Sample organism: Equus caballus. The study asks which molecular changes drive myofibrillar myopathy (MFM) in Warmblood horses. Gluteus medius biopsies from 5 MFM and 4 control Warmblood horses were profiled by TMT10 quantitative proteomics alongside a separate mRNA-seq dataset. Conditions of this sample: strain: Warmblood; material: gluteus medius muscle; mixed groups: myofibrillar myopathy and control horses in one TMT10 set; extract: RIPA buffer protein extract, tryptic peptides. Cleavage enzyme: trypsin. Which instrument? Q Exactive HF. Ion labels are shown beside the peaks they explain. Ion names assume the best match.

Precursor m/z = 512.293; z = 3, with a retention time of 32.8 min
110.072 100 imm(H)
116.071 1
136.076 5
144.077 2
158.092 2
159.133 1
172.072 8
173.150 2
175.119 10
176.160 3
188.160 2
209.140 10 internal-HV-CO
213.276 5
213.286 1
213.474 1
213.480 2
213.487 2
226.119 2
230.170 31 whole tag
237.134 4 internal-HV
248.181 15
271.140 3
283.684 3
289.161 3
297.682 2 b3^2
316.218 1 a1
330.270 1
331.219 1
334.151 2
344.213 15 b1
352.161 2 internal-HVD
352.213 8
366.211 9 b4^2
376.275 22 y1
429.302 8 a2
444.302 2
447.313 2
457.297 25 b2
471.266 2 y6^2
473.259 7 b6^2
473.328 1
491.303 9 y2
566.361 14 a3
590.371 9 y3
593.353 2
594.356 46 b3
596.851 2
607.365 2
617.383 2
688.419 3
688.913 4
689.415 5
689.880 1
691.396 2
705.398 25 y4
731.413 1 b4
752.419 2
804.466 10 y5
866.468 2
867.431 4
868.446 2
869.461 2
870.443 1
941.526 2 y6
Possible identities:
* [+229.1629]-NLHHVDVDK[+229.1629] (prob. 0.99)
Calculated monoisotopic mass: 1533.8669 Da; Intensity explained: 73%; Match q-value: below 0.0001; Protein: Titin (TTN, A0A5F5PKC5); Position in protein: 18305-18313